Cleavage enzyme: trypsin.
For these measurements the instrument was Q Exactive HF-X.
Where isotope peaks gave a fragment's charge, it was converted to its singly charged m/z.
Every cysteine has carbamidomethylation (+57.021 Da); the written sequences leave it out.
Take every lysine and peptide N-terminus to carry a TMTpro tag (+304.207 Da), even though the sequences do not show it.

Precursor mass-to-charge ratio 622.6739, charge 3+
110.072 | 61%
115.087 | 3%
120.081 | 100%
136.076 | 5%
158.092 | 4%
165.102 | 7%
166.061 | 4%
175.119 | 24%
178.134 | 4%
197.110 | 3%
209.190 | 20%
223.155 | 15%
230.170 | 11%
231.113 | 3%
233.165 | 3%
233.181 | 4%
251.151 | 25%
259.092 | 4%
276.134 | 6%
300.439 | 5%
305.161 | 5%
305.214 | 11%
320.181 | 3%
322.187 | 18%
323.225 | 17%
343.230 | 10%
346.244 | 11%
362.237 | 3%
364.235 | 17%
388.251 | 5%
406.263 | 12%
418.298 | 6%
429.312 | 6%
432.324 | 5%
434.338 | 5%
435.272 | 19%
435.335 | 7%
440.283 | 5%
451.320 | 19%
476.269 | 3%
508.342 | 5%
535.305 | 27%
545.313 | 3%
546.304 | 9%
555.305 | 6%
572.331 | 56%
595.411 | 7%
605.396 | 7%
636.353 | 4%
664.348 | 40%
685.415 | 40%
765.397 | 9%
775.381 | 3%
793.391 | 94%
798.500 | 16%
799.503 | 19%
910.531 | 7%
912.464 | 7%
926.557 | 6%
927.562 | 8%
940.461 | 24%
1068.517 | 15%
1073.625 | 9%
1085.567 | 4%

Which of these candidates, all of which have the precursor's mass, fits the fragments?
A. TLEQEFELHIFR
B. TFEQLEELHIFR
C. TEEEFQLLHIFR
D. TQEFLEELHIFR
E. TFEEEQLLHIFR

Which one? C, TEEEFQLLHIFR. How many b and y ions does each candidate match? 6 for A, 6 for B, 14 for C, 6 for D and 10 for E.

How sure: 0.99
Peak identities:
175.119,y1
322.187,y2
435.272,y3
572.331,y4
685.415,y5
798.500,y6
926.557,y7
1073.625,y8
406.263,b1
535.305,b2
664.348,b3
793.391,b4
940.461,b5
1068.517,b6
158.092,y1-NH3
305.161,y2-NH3
555.305,y4-NH3
775.381,b4-H2O
636.353,a3
765.397,a4
912.464,a5
223.155,LH-CO internal
251.151,LH internal
259.092,EE internal
276.134,FQ internal
364.235,LLH internal
110.072,Imm-H
120.081,Imm-F
305.214,intact tag